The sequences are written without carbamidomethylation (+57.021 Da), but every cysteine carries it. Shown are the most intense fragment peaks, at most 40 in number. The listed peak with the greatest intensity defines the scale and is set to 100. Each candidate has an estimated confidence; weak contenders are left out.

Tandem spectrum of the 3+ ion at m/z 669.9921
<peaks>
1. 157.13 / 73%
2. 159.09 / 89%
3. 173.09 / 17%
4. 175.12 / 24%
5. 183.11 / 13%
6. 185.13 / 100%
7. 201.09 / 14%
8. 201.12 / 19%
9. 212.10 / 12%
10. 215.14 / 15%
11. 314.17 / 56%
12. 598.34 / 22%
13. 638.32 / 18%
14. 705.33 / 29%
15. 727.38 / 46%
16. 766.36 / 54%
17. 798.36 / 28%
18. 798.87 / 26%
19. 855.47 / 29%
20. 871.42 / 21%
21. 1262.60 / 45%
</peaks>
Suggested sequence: LAEVWM[+15.9949]DEYKEIFYR
Est. probability: 99%
Modifications: oxidation on M6 | Molecular formula: C94H134N20O27S | Share of listed intensity explained: 84% | Bonds covered: 9 of 14 | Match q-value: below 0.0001 | Observed mass: 2006.954 Da
Fragment ions: 157.13 (a(2)+), 159.09 (Imm-W), 173.09 (internal AE-CO), 175.12 (y(1)+), 185.13 (b(2)+), 201.09 (internal AE), 314.17 (b(3)+), 598.34 (y(4)+), 705.33 (y(10)++), 727.38 (y(5)+), 766.36 (y(11)-CH4SO++), 798.36 (y(11)++), 855.47 (y(6)+), 1262.60 (y(9)+)

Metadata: The sample originates from Mus musculus. EVs isolated from conditioned media of GAN-KP cells; proteins analysed by LC-MS/MS on a Q Exactive and searched against SwissProt Mus musculus. Sample details: strain: GAN-KP gastric cancer cells; material: extracellular vesicles from conditioned medium. Protein digestion was performed with trypsin. Instrument of acquisition: Q Exactive.